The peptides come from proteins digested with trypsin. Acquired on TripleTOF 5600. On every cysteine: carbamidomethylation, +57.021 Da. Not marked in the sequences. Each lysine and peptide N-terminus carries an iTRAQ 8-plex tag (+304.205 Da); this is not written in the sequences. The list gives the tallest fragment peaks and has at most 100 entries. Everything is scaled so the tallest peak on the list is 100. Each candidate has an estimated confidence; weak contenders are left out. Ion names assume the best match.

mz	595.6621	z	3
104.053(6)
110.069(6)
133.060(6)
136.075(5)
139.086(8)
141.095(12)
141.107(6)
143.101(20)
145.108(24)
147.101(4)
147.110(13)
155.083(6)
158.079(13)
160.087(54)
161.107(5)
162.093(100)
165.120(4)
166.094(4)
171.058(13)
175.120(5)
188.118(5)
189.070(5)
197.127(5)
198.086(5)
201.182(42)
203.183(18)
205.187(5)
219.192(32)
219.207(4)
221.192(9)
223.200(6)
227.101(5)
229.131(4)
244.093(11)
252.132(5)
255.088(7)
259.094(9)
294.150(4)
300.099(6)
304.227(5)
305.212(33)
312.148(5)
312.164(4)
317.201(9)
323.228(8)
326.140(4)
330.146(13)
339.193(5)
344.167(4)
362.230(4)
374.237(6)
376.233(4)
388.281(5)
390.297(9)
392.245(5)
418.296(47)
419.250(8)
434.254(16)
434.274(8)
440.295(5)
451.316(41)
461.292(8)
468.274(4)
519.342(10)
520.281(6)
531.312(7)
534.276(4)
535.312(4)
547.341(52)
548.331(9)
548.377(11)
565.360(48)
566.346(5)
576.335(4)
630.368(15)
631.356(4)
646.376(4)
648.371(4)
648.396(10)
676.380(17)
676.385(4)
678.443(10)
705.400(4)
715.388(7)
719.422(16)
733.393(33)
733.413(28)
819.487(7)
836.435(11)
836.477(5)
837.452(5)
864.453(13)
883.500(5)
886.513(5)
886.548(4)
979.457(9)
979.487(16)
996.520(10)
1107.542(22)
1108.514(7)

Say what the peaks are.
y1 451.316
y2 565.360
y3 678.443
b1 418.296
b2 547.341
b3 676.380
b4 733.413
b5 864.453
b6 979.457
b7 1107.542
y2-NH3 548.331
b4-H2O 715.388
a1 390.297
a2 519.342
a3 648.396
imm(M) 104.053
whole tag 305.212

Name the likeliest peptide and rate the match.
IEEGMDQINK
Chance of being right: 0.99

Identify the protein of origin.
Synaptosomal-associated protein 25 (Snap25, P60879), residues 60 to 69; it is shared, with other genes numbering 1.

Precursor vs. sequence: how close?
The theoretical m/z is 595.6606, which gives an error of +2.5 ppm.

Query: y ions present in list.
y1, y2 and y3.